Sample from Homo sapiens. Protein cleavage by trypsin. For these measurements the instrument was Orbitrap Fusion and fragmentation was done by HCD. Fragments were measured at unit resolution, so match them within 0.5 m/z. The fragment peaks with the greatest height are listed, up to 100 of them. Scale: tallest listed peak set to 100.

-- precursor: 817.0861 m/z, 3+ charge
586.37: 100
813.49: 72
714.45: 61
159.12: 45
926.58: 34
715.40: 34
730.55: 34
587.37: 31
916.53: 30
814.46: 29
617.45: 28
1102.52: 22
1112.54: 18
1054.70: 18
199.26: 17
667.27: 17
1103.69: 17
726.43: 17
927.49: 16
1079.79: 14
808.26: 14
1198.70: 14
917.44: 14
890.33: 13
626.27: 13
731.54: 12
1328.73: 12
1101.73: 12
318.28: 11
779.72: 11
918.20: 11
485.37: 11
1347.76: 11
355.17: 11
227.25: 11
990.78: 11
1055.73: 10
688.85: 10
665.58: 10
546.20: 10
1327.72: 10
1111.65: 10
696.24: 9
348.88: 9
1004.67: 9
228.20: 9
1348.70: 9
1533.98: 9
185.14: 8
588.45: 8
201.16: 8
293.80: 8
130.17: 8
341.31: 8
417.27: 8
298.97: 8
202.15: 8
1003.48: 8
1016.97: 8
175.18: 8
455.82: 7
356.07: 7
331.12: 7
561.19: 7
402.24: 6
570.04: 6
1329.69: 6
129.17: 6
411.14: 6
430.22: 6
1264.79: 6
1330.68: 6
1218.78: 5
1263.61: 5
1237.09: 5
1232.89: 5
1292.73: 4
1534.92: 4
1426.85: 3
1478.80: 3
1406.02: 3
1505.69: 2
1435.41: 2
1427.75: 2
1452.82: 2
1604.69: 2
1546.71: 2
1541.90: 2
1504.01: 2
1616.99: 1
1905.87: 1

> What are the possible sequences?
ILEFKDVTGNTEWWLAEVNGK
Chance of being right: 0.99

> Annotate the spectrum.
- 318.28: y3
- 417.27: y4
- 546.20: y5
- 617.45: y6
- 730.55: y7
- 916.53: y8
- 1102.52: y9
- 667.27: y11²⁺
- 1504.01: y13
- 1604.69: y14
- 779.72: y20³⁺
- 227.25: b2
- 1003.48: b9
- 1218.78: b11
- 1347.76: b12
- 1533.98: b13
- 1016.97: b17²⁺
- 129.17: y1-H2O
- 130.17: y1-NH3
- 485.37: b4-H2O
- 665.58: b12-H2O²⁺
- 199.26: a2
- 159.12: W immonium
- 731.54: y7+i
- 917.44: y8+i
- 1103.69: y9+i
- 1348.70: b12+i
- 1534.92: b13+i

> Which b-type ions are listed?
b2, b9, b11, b12, b13 and b17.

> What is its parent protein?
Dynamin-binding protein (DNMBP, Q6XZF7), residues 1542 to 1562.